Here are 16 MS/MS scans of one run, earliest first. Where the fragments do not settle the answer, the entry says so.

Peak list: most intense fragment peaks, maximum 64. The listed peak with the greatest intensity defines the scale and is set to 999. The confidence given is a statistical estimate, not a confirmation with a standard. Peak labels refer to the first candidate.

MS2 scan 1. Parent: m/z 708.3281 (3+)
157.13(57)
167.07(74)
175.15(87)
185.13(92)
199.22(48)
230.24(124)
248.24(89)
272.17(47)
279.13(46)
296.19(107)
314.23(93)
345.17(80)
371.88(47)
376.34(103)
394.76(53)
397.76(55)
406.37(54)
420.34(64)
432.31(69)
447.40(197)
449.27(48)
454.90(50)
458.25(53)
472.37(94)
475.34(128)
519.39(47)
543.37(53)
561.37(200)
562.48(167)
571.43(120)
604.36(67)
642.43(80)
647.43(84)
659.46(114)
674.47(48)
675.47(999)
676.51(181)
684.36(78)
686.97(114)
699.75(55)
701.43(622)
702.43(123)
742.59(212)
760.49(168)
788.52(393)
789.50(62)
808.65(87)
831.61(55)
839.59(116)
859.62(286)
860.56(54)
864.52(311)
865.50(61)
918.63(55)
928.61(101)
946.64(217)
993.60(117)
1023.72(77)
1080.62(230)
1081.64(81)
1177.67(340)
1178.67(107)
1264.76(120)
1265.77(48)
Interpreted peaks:
y1	175.15
y4	475.34
y5	604.36
y6	701.43
y7	864.52
y8	993.60
y9	1080.62
y10	1177.67
y11	1264.76
b2	432.31
b3	561.37
b4	675.47
b5	788.52
b6	859.62
b7	946.64
b12^2	760.49
y4-17	458.25
y6-17	684.36
y12-18^2	659.46
b3-18	543.37
b7-18	928.61
a4	647.43
a6	831.61
a7	918.63
b4 iso1	676.51
y6 iso1	702.43
b5 iso1	789.50
b6 iso1	860.56
y7 iso1	865.50
y9 iso1	1081.64
y10 iso1	1178.67
y11 iso1	1265.77
Plausible peptides:
- [+229.1629]-DSENLASPSEYPENGER [secure]

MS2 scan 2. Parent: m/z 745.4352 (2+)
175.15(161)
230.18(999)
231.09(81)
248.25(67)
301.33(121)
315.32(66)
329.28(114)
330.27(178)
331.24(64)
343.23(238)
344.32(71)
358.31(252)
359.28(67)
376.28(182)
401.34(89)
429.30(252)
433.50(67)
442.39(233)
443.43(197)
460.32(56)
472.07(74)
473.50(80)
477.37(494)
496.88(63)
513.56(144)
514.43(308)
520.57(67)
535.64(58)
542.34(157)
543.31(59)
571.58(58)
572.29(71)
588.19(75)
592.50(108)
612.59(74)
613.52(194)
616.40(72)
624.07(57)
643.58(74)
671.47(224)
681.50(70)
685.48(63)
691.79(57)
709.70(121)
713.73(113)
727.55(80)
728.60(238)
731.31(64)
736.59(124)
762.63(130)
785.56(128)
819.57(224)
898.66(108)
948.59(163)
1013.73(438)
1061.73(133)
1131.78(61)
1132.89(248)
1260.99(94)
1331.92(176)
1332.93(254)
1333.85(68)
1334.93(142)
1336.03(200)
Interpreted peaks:
y1	376.28
y2	477.37
y3	592.50
y5	762.63
y6	819.57
y7	948.59
y8	1061.73
b1	358.31
b2	429.30
b3	542.34
b4	671.47
b5	728.60
b6	785.56
b7	898.66
b8	1013.73
y2-17	460.32
a1	330.27
a2	401.34
a3	514.43
a4	643.58
parent-18^2	736.59
b3 iso1	543.31
Plausible peptides:
- [+229.1629]-QALEGGLDTK[+229.1629] [secure]

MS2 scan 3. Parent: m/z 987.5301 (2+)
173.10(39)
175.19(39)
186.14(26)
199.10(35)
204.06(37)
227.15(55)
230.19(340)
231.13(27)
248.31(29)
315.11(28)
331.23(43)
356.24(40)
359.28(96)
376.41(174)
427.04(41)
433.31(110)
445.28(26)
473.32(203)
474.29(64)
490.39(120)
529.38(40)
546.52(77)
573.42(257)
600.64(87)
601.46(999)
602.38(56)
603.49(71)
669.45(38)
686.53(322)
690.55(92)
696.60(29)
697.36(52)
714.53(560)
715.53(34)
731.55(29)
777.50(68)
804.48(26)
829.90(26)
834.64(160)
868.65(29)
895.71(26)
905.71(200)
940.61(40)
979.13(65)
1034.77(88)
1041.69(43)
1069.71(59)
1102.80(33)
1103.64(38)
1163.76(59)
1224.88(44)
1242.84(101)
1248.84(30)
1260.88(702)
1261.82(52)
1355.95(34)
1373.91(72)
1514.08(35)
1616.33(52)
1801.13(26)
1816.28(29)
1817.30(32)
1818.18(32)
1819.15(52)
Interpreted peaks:
y1	376.41
y2	433.31
y3	546.52
y4	603.49
y5	690.55
y6	777.50
y7	834.64
y8	905.71
y9	1034.77
y10	1163.76
y11	1260.88
y12	1373.91
b1	359.28
b2	473.32
b3	601.46
b4	714.53
b6	940.61
b7	1069.71
y11-18	1242.84
y12-18	1355.95
b4-18	696.60
b4-17	697.36
a1	331.23
a3	573.42
a4	686.53
a7	1041.69
b2 iso1	474.29
b3 iso1	602.38
b4 iso1	715.53
y11 iso1	1261.82
Plausible peptides:
- [+229.1629]-ENQIPEEAGSSGLGK[+229.1629] [secure]

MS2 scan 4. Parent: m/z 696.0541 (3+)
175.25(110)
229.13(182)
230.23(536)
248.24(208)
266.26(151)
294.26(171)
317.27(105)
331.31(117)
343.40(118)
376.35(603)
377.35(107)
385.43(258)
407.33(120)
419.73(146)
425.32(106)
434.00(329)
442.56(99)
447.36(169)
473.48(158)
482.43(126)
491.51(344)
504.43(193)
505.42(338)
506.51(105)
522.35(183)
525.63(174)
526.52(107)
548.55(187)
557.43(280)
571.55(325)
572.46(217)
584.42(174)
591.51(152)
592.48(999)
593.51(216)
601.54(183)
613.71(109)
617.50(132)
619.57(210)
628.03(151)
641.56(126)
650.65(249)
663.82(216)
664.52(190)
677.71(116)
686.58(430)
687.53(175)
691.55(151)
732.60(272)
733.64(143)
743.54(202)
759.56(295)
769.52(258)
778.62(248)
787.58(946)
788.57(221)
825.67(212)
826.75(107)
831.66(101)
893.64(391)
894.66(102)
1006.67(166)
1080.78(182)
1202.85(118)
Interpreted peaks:
y1	376.35
y2	505.42
y3	592.48
y4	691.55
y5	778.62
y6	893.64
y6^2	447.36
y7	1006.67
y9	1202.85
y10^2	650.65
b1	317.27
b5	686.58
b6	787.58
b8^2	491.51
b9	1080.78
b6-18	769.52
b8-18^2	482.43
a6	759.56
y1 iso1	377.35
y2 iso1	506.51
y3 iso1	593.51
b5 iso1	687.53
b6 iso1	788.57
y6 iso1	894.66
Plausible peptides:
- [+229.1629]-SPTGNTPPVIDSVSEK[+229.1629] [secure]

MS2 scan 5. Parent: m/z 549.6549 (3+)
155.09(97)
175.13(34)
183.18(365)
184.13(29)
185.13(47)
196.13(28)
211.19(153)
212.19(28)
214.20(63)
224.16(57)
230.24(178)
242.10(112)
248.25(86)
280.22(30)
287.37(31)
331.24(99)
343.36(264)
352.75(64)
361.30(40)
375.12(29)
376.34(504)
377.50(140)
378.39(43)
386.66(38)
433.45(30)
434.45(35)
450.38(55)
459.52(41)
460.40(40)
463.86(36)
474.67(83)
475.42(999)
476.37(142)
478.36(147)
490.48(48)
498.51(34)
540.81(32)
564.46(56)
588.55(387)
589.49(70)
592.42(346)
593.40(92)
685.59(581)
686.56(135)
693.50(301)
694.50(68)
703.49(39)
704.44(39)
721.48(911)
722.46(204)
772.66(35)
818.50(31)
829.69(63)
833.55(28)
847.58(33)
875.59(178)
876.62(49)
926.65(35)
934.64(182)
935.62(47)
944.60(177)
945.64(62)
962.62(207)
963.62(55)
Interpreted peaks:
y1	376.34
y2	475.42
y3	588.55
y4	685.59
y4^2	343.36
y5	772.66
y6	829.69
y7	926.65
y7^2	463.86
b1	331.24
b2	478.36
b3	592.42
b4	721.48
b5	818.50
b6	875.59
b7	962.62
b4-18	703.49
b4-17	704.44
b7-18	944.60
a2	450.38
a3	564.46
a4	693.50
y1 iso1	377.50
y2 iso1	476.37
y3 iso1	589.49
b3 iso1	593.40
y4 iso1	686.56
b4 iso1	722.46
b6 iso1	876.62
b7-18 iso1	945.64
b7 iso1	963.62
Plausible peptides:
- [+229.1629]-TFNEPGSPIVK[+229.1629] [secure]

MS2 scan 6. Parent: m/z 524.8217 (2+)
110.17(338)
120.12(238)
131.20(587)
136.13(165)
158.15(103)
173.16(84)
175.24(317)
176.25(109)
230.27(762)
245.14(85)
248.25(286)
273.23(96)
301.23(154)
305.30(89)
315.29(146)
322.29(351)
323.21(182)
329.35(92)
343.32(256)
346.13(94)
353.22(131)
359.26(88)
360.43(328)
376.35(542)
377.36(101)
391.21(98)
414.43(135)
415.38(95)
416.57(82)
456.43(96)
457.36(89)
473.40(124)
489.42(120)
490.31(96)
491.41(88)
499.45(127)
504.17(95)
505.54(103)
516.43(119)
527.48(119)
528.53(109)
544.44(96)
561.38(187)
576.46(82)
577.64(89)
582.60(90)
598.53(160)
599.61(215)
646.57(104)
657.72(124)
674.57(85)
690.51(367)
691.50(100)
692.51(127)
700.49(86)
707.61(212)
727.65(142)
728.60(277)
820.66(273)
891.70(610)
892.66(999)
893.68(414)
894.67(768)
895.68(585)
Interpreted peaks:
y1	175.24
y2	322.29
b1	301.23
b2	414.43
b3	527.48
b4	598.53
b5	727.65
y1-17	158.15
a1	273.23
a3	499.45
immonium F	120.12
Plausible peptides:
- [+229.1629]-AILAEFR [probable]

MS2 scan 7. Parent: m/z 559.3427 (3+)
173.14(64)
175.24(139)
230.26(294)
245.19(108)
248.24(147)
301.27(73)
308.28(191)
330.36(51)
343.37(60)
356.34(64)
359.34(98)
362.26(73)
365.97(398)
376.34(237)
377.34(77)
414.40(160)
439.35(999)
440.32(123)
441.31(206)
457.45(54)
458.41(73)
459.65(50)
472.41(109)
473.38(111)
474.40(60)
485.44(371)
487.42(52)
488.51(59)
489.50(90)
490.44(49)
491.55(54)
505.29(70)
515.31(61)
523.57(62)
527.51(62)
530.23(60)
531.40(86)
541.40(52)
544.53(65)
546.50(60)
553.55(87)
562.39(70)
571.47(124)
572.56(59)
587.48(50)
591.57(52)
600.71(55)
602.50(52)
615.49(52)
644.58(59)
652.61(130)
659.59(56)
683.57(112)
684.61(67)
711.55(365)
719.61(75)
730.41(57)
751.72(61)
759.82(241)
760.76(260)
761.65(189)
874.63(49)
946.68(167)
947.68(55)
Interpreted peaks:
y1	175.24
y4^2	365.97
y9^2	659.59
b1	359.34
b2	472.41
b3	571.47
b6	946.68
b7^2	652.61
b9^2	751.72
y3-17	356.34
y5-18^2	414.40
b3 iso1	572.56
b6 iso1	947.68
Plausible peptides:
- [+229.1629]-EIVLFDK[+229.1629]PTR [uncertain]
- [+229.1629]-ELVLFDK[+229.1629]PTR [uncertain]
The sequence fits with Ile and with Leu.

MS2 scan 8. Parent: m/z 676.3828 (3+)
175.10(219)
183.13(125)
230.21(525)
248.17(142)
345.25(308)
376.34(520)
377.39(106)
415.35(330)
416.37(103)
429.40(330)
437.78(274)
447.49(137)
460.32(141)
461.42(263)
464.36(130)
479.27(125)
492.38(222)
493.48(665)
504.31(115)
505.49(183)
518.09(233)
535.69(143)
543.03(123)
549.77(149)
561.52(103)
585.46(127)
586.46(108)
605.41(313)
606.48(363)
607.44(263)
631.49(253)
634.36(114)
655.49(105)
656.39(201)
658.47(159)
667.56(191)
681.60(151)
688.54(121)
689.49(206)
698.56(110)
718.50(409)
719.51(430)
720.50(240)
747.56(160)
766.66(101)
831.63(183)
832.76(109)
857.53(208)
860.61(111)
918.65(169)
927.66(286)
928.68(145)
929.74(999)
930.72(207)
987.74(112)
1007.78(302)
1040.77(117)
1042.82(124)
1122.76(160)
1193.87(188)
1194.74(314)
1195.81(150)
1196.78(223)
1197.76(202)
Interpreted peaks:
y1	376.34
y2	505.49
y3	606.48
y4	719.51
y6	929.74
y7	1042.82
b1	345.25
b2	460.32
b5	857.53
b5^2	429.40
b6^2	493.48
b7^2	549.77
y1 iso1	377.39
y6 iso1	930.72
Plausible peptides:
- [+229.1629]-DDM[+15.9949]IHQLPLLTEK[+229.1629] [secure]

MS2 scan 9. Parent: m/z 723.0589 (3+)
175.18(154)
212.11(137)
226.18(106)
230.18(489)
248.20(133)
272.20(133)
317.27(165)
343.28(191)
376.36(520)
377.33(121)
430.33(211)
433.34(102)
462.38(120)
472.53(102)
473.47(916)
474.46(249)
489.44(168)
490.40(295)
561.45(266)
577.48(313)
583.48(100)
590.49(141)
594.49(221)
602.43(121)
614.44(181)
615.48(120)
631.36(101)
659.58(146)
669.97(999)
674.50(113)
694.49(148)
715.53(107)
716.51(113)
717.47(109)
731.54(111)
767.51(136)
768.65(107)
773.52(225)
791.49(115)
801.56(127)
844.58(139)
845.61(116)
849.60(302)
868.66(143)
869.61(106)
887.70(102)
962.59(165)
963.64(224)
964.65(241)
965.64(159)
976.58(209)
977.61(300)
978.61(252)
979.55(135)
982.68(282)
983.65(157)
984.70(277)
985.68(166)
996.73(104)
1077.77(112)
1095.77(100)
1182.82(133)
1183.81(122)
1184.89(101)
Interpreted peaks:
y1	376.36
y2	473.47
y4	716.51
b1	343.28
b2	430.33
b3	577.48
b11^2	669.97
b15-18^2	887.70
a5	767.51
y1 iso1	377.33
y2 iso1	474.46
Plausible peptides:
- [+229.1629]-ISM[+15.9949]AM[+15.9949]QEGAASLSRPK[+229.1629] [probable]

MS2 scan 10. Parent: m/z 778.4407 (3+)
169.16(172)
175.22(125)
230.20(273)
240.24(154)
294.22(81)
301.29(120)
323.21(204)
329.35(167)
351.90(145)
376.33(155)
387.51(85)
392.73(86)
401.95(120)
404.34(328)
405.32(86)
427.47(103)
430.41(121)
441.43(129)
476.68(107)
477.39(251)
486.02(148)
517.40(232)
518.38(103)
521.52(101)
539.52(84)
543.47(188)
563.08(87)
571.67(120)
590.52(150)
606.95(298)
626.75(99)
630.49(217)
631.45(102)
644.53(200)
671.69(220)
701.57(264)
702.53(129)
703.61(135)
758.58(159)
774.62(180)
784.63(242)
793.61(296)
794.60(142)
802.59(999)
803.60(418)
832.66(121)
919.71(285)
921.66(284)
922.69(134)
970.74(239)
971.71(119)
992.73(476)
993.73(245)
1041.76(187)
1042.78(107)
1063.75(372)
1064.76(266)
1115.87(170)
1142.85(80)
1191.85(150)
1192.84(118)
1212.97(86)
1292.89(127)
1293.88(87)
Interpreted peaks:
y1	175.22
y3	404.34
y4	517.40
y5	630.49
y6	793.61
y7	921.66
y8	992.73
y9	1063.75
y10	1191.85
y11	1292.89
b1	329.35
b2	430.41
b3	543.47
b4	644.53
b5	701.57
b6	802.59
b8	970.74
b9	1041.76
b10	1142.85
b12^2	671.69
b6-18	784.63
b10-18^2	563.08
a1	301.29
a6	774.62
y3 iso1	405.32
y4 iso1	518.38
y5 iso1	631.45
b5 iso1	702.53
y6 iso1	794.60
b6 iso1	803.60
y7 iso1	922.69
b8 iso1	971.71
y8 iso1	993.73
b9 iso1	1042.78
y9 iso1	1064.76
y10 iso1	1192.84
y11 iso1	1293.88
Plausible peptides:
- [+229.1629]-VTITGTPAATQAAQYLITQR [secure]

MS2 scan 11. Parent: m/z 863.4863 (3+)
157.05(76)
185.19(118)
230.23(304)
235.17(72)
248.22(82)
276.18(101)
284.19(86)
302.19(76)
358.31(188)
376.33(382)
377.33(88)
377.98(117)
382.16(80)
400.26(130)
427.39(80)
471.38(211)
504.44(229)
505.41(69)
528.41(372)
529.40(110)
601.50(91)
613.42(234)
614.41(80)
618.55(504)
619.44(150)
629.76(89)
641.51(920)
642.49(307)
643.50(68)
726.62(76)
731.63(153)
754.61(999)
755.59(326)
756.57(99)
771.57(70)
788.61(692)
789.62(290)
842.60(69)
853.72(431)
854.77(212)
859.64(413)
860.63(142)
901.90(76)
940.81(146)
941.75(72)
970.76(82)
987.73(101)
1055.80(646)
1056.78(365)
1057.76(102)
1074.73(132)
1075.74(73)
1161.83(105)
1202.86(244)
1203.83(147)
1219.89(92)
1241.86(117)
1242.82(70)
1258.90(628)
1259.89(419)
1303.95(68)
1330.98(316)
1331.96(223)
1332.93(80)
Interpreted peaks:
y1	376.33
y2	504.44
y3	618.55
y4	731.63
y5	788.61
y6	859.64
y7	987.73
y8	1074.73
y9	1161.83
y10	1258.90
b1	358.31
b2	471.38
b3	528.41
b4	641.51
b5	754.61
b5^2	377.98
b6	853.72
b6^2	427.39
b7	940.81
b8	1055.80
b9	1202.86
b10	1330.98
y3-17	601.50
y5-17	771.57
y6-17	842.60
y7-17	970.76
a5	726.62
y1 iso1	377.33
y2 iso1	505.41
b3 iso1	529.40
y3 iso1	619.44
b4 iso1	642.49
b5 iso1	755.59
y5 iso1	789.62
b6 iso1	854.77
y6 iso1	860.63
b7 iso1	941.75
b8 iso1	1056.78
y8 iso1	1075.74
b9 iso1	1203.83
y10 iso1	1259.89
b10 iso1	1331.96
Plausible peptides:
- [+229.1629]-QLGIIVSDFQPSSQAGLNQK[+229.1629] [secure]

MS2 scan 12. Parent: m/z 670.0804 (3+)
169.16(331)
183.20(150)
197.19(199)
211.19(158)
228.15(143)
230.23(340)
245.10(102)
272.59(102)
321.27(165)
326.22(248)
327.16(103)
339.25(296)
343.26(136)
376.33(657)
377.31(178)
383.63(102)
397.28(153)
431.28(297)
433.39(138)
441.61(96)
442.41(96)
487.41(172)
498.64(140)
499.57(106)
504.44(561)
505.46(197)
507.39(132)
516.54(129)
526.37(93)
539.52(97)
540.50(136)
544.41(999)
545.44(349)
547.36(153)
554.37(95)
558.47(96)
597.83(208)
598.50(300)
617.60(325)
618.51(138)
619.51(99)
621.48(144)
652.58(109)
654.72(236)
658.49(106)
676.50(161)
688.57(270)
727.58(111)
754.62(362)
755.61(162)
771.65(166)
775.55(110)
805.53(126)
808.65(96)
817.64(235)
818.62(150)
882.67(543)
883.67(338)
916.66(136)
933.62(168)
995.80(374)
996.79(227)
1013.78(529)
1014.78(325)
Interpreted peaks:
y1	376.33
y2	504.44
y3	617.60
y4	688.57
y5	817.64
y6	916.66
y7	1013.78
y7^2	507.39
b3	544.41
b5	754.62
b6	882.67
b7	995.80
y2-17	487.41
a3	516.54
b7^2 or y7-18^2	498.64
y1 iso1	377.31
y2 iso1	505.46
b3 iso1	545.44
y3 iso1	618.51
b5 iso1	755.61
y5 iso1	818.62
b6 iso1	883.67
b7 iso1	996.79
y7 iso1	1014.78
Plausible peptides:
- [+229.1629]-NSIPLQLPVEALQK[+229.1629] [secure]

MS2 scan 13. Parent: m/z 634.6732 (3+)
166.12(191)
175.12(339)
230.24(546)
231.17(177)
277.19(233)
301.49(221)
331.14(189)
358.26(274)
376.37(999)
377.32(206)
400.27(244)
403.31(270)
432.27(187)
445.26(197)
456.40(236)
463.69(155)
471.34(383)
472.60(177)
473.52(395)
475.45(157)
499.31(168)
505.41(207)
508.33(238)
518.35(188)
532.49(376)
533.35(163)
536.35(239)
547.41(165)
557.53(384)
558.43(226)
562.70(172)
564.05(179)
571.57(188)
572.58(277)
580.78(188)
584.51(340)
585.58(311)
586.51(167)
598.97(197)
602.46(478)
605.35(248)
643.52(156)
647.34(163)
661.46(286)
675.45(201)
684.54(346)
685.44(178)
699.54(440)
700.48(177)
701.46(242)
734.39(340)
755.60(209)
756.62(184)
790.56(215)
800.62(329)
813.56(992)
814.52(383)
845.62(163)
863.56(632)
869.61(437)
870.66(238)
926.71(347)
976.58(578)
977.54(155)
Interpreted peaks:
y1	175.12
y3	403.31
y4	518.35
y5	605.35
y6	734.39
y7	863.56
y7^2	432.27
y8	976.58
y10^2	602.46
b1	358.26
b2	471.34
b3	584.51
b4	699.54
b5	813.56
b6	926.71
b4 iso1	700.48
b5 iso1	814.52
y8 iso1	977.54
Plausible peptides:
- [+229.1629]-QLIDNILEESDIDR [secure]

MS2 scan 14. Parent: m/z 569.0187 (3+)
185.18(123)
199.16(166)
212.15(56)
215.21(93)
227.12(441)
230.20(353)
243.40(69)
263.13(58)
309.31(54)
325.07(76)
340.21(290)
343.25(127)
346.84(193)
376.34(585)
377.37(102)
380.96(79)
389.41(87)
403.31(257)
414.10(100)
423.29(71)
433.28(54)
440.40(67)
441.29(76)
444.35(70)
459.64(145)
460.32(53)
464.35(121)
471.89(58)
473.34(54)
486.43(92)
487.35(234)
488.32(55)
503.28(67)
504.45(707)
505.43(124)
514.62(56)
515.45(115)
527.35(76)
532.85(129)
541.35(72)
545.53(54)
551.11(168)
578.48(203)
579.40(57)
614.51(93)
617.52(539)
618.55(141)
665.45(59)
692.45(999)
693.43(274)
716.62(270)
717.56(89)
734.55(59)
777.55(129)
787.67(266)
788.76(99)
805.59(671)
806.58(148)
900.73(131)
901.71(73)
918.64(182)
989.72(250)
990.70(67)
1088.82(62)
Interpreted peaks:
y1	376.34
y2	504.45
y3	617.52
y3^2	309.31
y4	716.62
y5	787.67
y6	900.73
b2	464.35
b3	578.48
b4	692.45
b4^2	346.84
b5	805.59
b5^2	403.31
b6	918.64
b7	989.72
b8	1088.82
b10^2	665.45
y2-18 or b7-18^2	486.43
y1 iso1	377.37
y2 iso1	505.43
b3 iso1	579.40
y3 iso1	618.55
b4 iso1	693.43
y4 iso1	717.56
y5 iso1	788.76
b5 iso1	806.58
y6 iso1	901.71
b7 iso1	990.70
Plausible peptides:
- [+229.1629]-SFNNILAVLQK[+229.1629] [secure]

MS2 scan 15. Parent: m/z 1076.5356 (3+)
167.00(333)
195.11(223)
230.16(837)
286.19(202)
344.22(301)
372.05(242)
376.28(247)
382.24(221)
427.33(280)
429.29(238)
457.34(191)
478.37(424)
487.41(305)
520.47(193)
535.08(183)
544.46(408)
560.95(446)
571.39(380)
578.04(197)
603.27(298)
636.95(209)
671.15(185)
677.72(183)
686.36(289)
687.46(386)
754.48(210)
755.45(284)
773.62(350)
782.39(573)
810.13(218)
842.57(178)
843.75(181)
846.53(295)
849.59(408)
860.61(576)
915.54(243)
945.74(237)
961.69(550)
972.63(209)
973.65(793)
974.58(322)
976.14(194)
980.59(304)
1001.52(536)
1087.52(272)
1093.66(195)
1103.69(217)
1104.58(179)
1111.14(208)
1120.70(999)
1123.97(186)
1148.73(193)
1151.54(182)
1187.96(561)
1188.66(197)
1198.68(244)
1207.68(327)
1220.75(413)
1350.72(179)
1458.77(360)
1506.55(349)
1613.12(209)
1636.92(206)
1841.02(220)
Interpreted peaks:
y1	376.28
y3	520.47
y15^2	961.69
b1	344.22
b2	457.34
b3	571.39
b4	686.36
b5	773.62
b6	860.61
b7	973.65
b7^2	487.41
b8	1120.70
b5-18	755.45
b8-17	1103.69
a2	429.29
b7 iso1	974.58
b8-17 iso1	1104.58
Plausible peptides:
- [+229.1629]-NLNDSSLFVSAEEFGHLLDENM[+15.9949]GSK[+229.1629] [secure]

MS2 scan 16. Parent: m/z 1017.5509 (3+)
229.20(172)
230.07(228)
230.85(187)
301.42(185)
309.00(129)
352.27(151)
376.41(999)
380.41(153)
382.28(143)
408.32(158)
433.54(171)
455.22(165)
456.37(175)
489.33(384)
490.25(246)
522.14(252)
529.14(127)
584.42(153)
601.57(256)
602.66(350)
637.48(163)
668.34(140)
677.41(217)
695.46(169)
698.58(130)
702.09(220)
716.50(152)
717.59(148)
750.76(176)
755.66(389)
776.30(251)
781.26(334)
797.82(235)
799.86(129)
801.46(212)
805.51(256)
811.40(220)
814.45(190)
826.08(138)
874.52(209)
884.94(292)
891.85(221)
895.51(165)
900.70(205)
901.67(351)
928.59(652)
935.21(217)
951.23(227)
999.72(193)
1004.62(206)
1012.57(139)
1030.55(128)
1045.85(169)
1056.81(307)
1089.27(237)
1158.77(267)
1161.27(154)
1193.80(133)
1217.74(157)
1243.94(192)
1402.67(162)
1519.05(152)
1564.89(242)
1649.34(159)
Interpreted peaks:
y1	376.41
y2	489.33
y3	602.66
y4	716.50
y6	900.70
b2	456.37
b3	584.42
b4	698.58
b6	928.59
b7	999.72
b8	1056.81
b12	1564.89
Plausible peptides:
- [+229.1629]-IIQNTEAGTEDYEDLTQALNLIK[+229.1629] [secure]

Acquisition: Species: Homo sapiens. The protein sample was treated with trypsin for digestion. The fragmentation method was HCD, and the measurements were made on Orbitrap Fusion. Fragment masses are of low resolution, good to about 0.5 m/z.